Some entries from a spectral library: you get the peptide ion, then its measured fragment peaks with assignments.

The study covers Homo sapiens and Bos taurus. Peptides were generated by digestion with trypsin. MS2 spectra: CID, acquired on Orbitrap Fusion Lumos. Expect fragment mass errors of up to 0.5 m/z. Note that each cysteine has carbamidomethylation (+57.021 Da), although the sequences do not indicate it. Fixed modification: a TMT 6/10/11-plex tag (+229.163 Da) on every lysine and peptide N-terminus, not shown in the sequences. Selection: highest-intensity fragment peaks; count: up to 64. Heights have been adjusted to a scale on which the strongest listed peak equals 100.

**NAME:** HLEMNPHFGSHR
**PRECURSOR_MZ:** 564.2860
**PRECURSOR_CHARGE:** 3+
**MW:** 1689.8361
pk 230.18 20, pk 345.21 35, pk 376.23 11, pk 388.29 8,
pk 416.25 28, pk 419.38 11 y7++, pk 456.22 10 y4, pk 473.44 8,
pk 482.04 7, pk 487.18 11, pk 491.00 8, pk 494.23 9,
pk 495.61 7, pk 504.89 66, pk 512.27 17, pk 513.65 18,
pk 514.45 12, pk 515.33 32, pk 523.66 8, pk 526.18 8,
pk 530.85 12, pk 532.53 16, pk 533.42 100, pk 534.38 8,
pk 536.42 9, pk 539.52 8, pk 541.68 13 y9++, pk 542.46 35,
pk 543.47 12, pk 544.56 14, pk 546.43 12, pk 549.31 9,
pk 550.35 9, pk 551.32 11, pk 552.50 8, pk 554.56 11,
pk 555.40 29, pk 558.05 11, pk 603.31 20 y5, pk 604.42 8 y5 iso1,
pk 609.35 9 b3, pk 613.31 40, pk 614.32 13, pk 616.33 10,
pk 700.49 9, pk 712.41 24, pk 740.38 8, pk 758.70 9,
pk 759.53 11, pk 766.65 21, pk 767.62 36, pk 768.61 24,
pk 769.62 7, pk 783.40 34, pk 784.40 12, pk 854.35 15 b5,
pk 855.38 7 b5 iso1, pk 898.43 10, pk 969.51 12, pk 970.47 30,
pk 971.45 25, pk 972.48 30, pk 973.45 28, pk 974.44 11
Conf.: 98%

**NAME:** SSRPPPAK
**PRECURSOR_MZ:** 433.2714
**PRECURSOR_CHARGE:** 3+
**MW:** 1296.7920
pk 175.07 20, pk 230.21 34, pk 248.14 25, pk 272.62 17,
pk 280.64 27, pk 301.24 44, pk 301.72 17, pk 320.65 16,
pk 321.17 58 y4++, pk 321.66 15, pk 366.49 16, pk 369.19 13,
pk 369.77 58 y5++, pk 370.22 22, pk 375.87 11, pk 376.28 32 y1,
pk 402.27 22, pk 413.29 9, pk 414.01 8, pk 416.23 19,
pk 418.95 22, pk 421.27 14, pk 422.53 42, pk 422.93 14,
pk 423.59 18, pk 424.30 11, pk 424.91 17, pk 427.54 9 p-H2O+++,
pk 428.10 12, pk 447.33 13 y2, pk 466.25 14, pk 470.77 22,
pk 471.26 15, pk 504.86 9, pk 510.95 9, pk 518.23 28,
pk 520.20 8, pk 520.64 9, pk 526.83 14, pk 534.76 9,
pk 535.24 9, pk 543.26 34, pk 544.30 60 y3, pk 545.33 21 y3 iso1,
pk 560.35 36 b3, pk 561.31 9 b3 iso1, pk 562.80 9, pk 563.30 29,
pk 563.79 29, pk 565.28 46, pk 565.81 47, pk 566.27 18,
pk 570.31 15, pk 570.82 45, pk 571.27 88, pk 571.78 73,
pk 572.28 100, pk 572.78 66, pk 573.30 25, pk 573.76 8,
pk 641.31 17 y4, pk 642.38 8 y4 iso1, pk 738.39 25 y5, pk 739.44 17
Conf.: 95%